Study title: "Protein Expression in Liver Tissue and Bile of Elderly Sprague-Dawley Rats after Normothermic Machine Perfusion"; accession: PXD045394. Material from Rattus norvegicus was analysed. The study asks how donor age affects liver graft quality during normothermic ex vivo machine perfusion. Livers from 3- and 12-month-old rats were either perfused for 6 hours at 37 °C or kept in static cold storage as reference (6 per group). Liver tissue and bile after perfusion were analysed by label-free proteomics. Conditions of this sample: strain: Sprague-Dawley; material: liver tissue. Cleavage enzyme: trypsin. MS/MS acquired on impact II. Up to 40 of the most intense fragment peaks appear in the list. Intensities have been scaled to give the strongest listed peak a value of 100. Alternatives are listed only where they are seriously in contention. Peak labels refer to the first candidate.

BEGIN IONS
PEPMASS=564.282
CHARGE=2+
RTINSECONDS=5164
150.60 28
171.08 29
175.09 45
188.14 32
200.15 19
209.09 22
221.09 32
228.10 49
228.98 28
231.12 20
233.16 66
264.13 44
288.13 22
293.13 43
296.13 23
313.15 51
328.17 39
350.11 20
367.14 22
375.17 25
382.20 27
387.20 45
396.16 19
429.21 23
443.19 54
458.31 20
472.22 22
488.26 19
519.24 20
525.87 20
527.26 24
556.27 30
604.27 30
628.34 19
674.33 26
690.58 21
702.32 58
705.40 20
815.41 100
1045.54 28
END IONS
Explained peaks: y2 (313.15) | b3 (375.17) | b4 (472.22) | b7 (815.41) | b4-NH3++ (228.10) | b5-H2O++ (293.13) | int. PMV (328.17) | int. DPMV (443.19)
Interpretation: MKDPMVIFF
P(correct): 0.35
Competing matches: something unlisted (prob. 0.65)
Precursor neutral mass: 1126.549 Da